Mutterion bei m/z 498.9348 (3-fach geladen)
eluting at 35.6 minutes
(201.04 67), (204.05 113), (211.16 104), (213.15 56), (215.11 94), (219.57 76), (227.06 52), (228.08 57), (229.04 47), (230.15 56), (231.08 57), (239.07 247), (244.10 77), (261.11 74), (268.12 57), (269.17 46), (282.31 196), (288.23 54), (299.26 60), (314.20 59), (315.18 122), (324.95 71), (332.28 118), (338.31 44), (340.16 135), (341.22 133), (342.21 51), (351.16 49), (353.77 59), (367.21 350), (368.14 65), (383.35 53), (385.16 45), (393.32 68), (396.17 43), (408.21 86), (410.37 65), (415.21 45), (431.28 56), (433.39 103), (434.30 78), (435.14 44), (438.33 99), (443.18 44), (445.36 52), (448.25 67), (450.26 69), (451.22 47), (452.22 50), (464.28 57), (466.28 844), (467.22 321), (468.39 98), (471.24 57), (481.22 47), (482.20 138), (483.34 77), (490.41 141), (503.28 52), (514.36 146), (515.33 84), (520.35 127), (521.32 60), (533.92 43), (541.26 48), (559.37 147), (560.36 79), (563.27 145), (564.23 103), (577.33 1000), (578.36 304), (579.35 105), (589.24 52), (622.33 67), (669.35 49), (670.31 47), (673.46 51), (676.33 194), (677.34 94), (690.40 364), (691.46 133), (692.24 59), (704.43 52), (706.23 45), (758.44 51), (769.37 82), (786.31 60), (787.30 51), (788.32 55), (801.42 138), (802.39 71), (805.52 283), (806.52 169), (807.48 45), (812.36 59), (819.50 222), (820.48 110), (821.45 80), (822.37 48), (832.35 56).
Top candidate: THQVPIEIGSTQGK (confidence 0.99)
PTMs: none; Formula: C64H107N19O22; Monoisotopic mass: 1493.7838 Da; Intensity explained: 54%; Cleavages seen: 11 of 13; Order not fixed by the main ion series: T1-H2, G13-K14
Annotation: 204.05 y2 | 211.16 a2 | 239.07 b2 | 282.31 b5++ | 315.18 y3-NH3 | 332.28 y3 | 367.21 b3 | 368.14 b3 isotope | 433.39 y4 | 466.28 b4 | 467.22 b4 isotope | 520.35 y5 | 521.32 y5 isotope | 559.37 y6-H2O | 563.27 b5 | 577.33 y6 | 578.36 y6 isotope | 676.33 b6 | 677.34 b6 isotope | 690.40 y7 | 691.46 y7 isotope | 805.52 b7 | 806.52 b7 isotope | 819.50 y8 | 820.48 y8 isotope

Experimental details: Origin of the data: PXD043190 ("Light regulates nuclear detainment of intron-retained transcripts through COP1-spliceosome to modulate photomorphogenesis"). Taxonomy: Arabidopsis thaliana. Sample details: genotype: DCS6 overexpression (YFP tag); treatment: immunoprecipitation bait DCS6 (YFP tag). The digesting enzyme was trypsin. Fragmentation by HCD; spectra measured on Orbitrap Fusion. Fragment tolerance: 0.5 m/z.